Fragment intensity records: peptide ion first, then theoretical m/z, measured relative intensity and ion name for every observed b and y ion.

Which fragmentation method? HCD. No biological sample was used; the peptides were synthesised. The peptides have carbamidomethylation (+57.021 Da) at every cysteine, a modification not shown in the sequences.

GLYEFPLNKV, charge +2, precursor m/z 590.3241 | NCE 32
118.086 3.0 <y1>;
171.113 16.0 <b2>;
246.181 20.0 <y2>;
285.684 4.0 <y5++>;
334.176 20.0 <b3>;
359.218 7.0 <y6++>;
463.219 7.0 <b4>;
505.271 2.0 <y8++>;
570.361 100.0 <y5>;
717.429 69.0 <y6>;
846.472 25.0 <y7>;
1009.535 22.0 <y8>

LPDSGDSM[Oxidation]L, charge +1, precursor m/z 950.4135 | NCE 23
211.144 9.0 <b2>;
279.137 9.0 <y2>;
366.169 13.0 <y3>;
413.203 15.0 <b4>;
470.225 11.0 <b5>;
538.218 8.0 <y5>;
585.251 91.0 <b6>;
625.250 55.0 <y6>;
672.284 43.0 <b7>;
740.277 25.0 <y7>;
819.319 98.0 <b8>;
837.329 100.0 <y8>

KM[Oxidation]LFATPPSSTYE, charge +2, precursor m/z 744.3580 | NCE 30
148.060 9.0 <y1>;
276.138 3.0 <b2>;
311.124 42.0 <y2>;
389.222 5.0 <b3>;
403.217 3.0 <b7++>;
412.171 4.0 <y3>;
451.744 3.0 <b8++>;
495.260 5.0 <b9++>;
499.203 2.0 <y4>;
536.290 4.0 <b4>;
589.300 2.0 <b11++>;
607.327 13.0 <b5>;
683.288 8.0 <y6>;
708.375 63.0 <b6>;
780.341 100.0 <y7>;
805.428 4.0 <b7>;
881.389 5.0 <y8>;
989.512 7.0 <b9>;
1076.544 4.0 <b10>;
1177.592 11.0 <b11>

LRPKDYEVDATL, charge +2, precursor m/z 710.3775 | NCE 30
132.102 11.0 <y1>;
233.150 81.0 <y2>;
270.192 65.0 <b2>;
304.187 4.0 <y3>;
419.214 6.0 <y4>;
451.740 28.0 <b7++>;
495.340 7.0 <b4>;
501.274 38.0 <b8++>;
558.788 100.0 <b9++>;
594.306 62.0 <b10++>;
610.367 29.0 <b5>;
644.830 70.0 <b11++>;
653.836 12.0 <y11++>;
773.430 17.0 <b6>;
902.473 48.0 <b7>;
1001.541 49.0 <b8>;
1116.568 61.0 <b9>;
1150.563 10.0 <y10>;
1187.605 60.0 <b10>

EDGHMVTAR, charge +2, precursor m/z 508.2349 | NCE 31
175.119 13.0 <y1>;
245.077 4.0 <b2>;
246.156 5.0 <y2>;
302.098 1.0 <b3>;
347.204 27.0 <y3>;
357.689 60.0 <y6++>;
386.200 71.0 <y7++>;
439.157 19.0 <b4>;
443.714 23.0 <y8++>;
446.272 54.0 <y4>;
570.198 8.0 <b5>;
577.313 100.0 <y5>;
669.266 3.0 <b6>;
714.372 14.0 <y6>;
771.393 26.0 <y7>;
886.420 2.0 <y8>

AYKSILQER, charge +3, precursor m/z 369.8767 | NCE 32
175.119 41.0 <y1>;
235.108 5.0 <b2>;
273.156 2.0 <y4++>;
304.162 25.0 <y2>;
363.203 5.0 <b3>;
432.220 100.0 <y3>;
437.261 5.0 <y7++>;
450.235 17.0 <b4>;
545.304 44.0 <y4>;
563.319 12.0 <b5>;
658.388 12.0 <y5>;
676.403 2.0 <b6>;
745.420 58.0 <y6>;
873.515 2.0 <y7>

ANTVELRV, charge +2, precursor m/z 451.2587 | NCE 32
118.086 3.0 <y1>;
186.087 29.0 <b2>;
274.187 7.0 <y2>;
287.135 10.0 <b3>;
308.195 3.0 <y5++>;
387.271 39.0 <y3>;
392.719 2.0 <b7++>;
516.314 100.0 <y4>;
615.382 49.0 <y5>;
716.430 57.0 <y6>;
830.473 4.0 <y7>

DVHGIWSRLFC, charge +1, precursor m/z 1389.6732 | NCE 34
179.048 6.0 <y1>;
326.117 3.0 <y2>;
352.162 25.0 <b3>;
409.183 69.0 <b4>;
439.201 3.0 <y3>;
522.267 63.0 <b5>;
595.302 9.0 <y4>;
682.334 12.0 <y5>;
708.346 24.0 <b6>;
795.378 9.0 <b7>;
868.413 9.0 <y6>;
951.480 32.0 <b8>;
981.497 6.0 <y7>;
1038.519 11.0 <y8>;
1064.564 9.0 <b9>;
1175.578 8.0 <y9>;
1211.632 28.0 <b10>;
1274.646 100.0 <y10>

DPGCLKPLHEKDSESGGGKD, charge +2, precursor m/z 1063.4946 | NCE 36
213.087 29.0 <b2>;
262.140 32.0 <y2>;
270.108 40.0 <b3>;
319.161 21.0 <y3>;
376.183 21.0 <y4>;
430.139 100.0 <b4>;
433.204 40.0 <y5>;
520.236 56.0 <y6>;
543.223 57.0 <b5>;
623.271 4.0 <y12++>;
649.279 10.0 <y7>;
671.318 11.0 <b6>;
728.339 13.0 <y14++>;
736.311 47.0 <y8>;
792.387 13.0 <y15++>;
847.396 6.0 <b15++>;
851.338 26.0 <y9>;
875.907 6.0 <b16++>;
881.455 5.0 <b8>;
928.944 6.0 <y17++>;
957.455 14.0 <y18++>;
979.433 38.0 <y10>;
996.976 18.0 <b19++>;
1005.981 87.0 <y19++>;
1018.514 6.0 <b9>;
1108.475 27.0 <y11>;
1245.534 22.0 <y12>;
1275.651 11.0 <b11>;
1358.618 5.0 <y13>;
1455.671 40.0 <y14>

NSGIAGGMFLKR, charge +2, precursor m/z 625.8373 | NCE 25
175.119 8.0 <y1>;
202.082 31.0 <b2>;
259.104 45.0 <b3>;
303.214 3.0 <y2>;
372.188 25.0 <b4>;
404.729 2.0 <y7++>;
416.298 3.0 <y3>;
440.247 10.0 <y8++>;
443.225 10.0 <b5>;
496.789 6.0 <y9++>;
500.246 2.0 <b6>;
525.300 29.0 <y10++>;
563.366 4.0 <y4>;
568.816 22.0 <y11++>;
694.407 3.0 <y5>;
751.428 10.0 <y6>;
808.450 53.0 <y7>;
879.487 100.0 <y8>;
948.461 1.0 <b10>;
992.571 8.0 <y9>;
1049.592 16.0 <y10>